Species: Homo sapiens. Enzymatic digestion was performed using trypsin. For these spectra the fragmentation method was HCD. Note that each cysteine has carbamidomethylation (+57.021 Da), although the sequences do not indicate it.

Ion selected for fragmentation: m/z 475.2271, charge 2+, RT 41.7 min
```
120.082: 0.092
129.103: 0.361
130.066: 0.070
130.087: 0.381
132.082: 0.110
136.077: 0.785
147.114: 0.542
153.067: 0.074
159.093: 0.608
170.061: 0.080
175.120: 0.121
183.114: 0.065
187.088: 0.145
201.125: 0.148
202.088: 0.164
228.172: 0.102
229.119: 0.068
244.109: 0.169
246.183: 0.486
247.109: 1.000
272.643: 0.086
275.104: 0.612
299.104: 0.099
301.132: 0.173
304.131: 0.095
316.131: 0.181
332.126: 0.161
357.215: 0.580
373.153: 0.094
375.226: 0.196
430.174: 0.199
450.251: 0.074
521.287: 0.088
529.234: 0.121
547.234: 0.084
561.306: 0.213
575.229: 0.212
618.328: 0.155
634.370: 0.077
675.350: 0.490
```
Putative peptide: [Gln->pyro-Glu]-QYGGWEVK, 0.99
Modifications: cyclisation to pyroglutamate on the N-terminus; Formula: C45H60N10O13; Monoisotopic mass: 948.4341 Da; Share of listed intensity explained: 86%; Organism: Homo sapiens; Order not shown by the fragments: Q1-Y2
Ion assignments:
```
120.082: 0.092 <none>
129.103: 0.361 <y1-H2O+>
130.066: 0.070 <none>
130.087: 0.381 <y1-NH3+>
132.082: 0.110 <none>
136.077: 0.785 <imm Y>
147.114: 0.542 <y1+>
153.067: 0.074 <none>
159.093: 0.608 <imm W>
170.061: 0.080 <none>
175.120: 0.121 <none>
183.114: 0.065 <none>
187.088: 0.145 <none>
201.125: 0.148 <int EV-CO>
202.088: 0.164 <none>
228.172: 0.102 <y2-H2O+>
229.119: 0.068 <int EV>
244.109: 0.169 <int GW>
246.183: 0.486 <y2+>
247.109: 1.000 <a2+>
272.643: 0.086 <y4-NH3++>
275.104: 0.612 <b2+>
299.104: 0.099 <none>
301.132: 0.173 <int GGW>
304.131: 0.095 <a3+>
316.131: 0.181 <int WE>
332.126: 0.161 <b3+>
357.215: 0.580 <y3-H2O+>
373.153: 0.094 <int GWE>
375.226: 0.196 <y3+>
430.174: 0.199 <int GGWE>
450.251: 0.074 <none>
521.287: 0.088 <none>
529.234: 0.121 <none>
547.234: 0.084 <a5+>
561.306: 0.213 <y4+>
575.229: 0.212 <b5+>
618.328: 0.155 <y5+>
634.370: 0.077 <none>
675.350: 0.490 <y6+>
```